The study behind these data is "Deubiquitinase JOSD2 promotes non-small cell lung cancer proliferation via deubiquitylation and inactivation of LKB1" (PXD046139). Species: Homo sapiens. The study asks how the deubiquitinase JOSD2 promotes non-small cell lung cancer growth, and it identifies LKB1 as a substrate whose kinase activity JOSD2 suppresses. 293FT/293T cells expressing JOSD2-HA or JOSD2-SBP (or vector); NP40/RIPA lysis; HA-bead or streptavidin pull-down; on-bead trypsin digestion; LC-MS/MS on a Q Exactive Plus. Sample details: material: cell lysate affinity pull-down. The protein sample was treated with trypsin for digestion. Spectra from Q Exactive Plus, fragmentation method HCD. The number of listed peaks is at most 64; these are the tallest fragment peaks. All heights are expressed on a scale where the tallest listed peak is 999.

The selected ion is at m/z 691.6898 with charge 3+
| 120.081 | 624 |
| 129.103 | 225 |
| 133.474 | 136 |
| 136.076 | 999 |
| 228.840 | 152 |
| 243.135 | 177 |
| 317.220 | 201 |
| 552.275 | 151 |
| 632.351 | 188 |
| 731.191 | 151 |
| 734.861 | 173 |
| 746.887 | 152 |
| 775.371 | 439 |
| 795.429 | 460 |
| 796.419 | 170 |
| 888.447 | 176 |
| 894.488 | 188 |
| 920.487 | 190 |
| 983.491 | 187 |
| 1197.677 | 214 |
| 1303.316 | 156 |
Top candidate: APEVSQYIYQVYD[+57.0215]SILK
Conf.: 25%
Close rivals: APEVSQYIYQVYDSILK[+57.0215], 10%; something unlisted, 65%
Positional isomers that this scan does not fully resolve.
Labelled peaks (first sequence): {"129.10": "y1-H2O", "136.08": "immonium Y", "632.35": "y5", "775.37": "b7", "795.43": "y6", "888.45": "b8", "894.49": "y7"}